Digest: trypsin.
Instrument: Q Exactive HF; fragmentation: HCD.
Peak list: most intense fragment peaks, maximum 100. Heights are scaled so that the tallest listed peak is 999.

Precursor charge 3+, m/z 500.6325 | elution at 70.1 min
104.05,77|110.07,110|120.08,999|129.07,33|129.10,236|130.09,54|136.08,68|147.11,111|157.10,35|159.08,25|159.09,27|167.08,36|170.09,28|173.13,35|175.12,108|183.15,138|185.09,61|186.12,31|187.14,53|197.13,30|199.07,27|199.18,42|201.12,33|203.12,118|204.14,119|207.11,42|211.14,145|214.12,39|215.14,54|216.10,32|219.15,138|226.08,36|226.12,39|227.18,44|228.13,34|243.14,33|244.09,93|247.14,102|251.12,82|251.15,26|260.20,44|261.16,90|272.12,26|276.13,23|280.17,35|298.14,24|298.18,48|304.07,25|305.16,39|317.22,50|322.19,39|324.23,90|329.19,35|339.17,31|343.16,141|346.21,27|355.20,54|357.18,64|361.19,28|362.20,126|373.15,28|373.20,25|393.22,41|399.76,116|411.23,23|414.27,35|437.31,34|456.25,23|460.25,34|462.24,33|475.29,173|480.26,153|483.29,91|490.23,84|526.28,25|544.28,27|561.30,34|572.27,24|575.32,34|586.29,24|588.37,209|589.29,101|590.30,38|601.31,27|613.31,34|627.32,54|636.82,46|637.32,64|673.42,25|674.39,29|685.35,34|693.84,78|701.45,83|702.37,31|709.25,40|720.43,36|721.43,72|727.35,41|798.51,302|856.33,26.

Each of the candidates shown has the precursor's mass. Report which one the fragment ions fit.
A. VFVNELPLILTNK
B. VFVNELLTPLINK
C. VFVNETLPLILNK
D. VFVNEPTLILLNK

Answer: A
Compare the matched b and y ions: 12 for A, 9 for B, 6 for C and 6 for D.

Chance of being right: 99%
Peaks accounted for:
* 147.11 = y1
* 261.16 = y2
* 362.20 = y3
* 475.29 = y4
* 588.37 = y5
* 701.45 = y6
* 798.51 = y7
* 399.76 = y7++
* 247.14 = b2
* 346.21 = b3
* 460.25 = b4
* 702.37 = b6
* 129.10 = y1-H2O
* 130.09 = y1-NH3
* 572.27 = b5-NH3
* 685.35 = b6-NH3
* 219.15 = a2
* 674.39 = a6
* 324.23 = internal-LPL
* 339.17 = internal-NEL-H2O
* 343.16 = internal-VNE
* 357.18 = internal-NEL
* 361.19 = internal-FVN
* 437.31 = internal-LPLI
* 456.25 = internal-VNEL
* 490.23 = internal-FVNE
* 120.08 = imm. F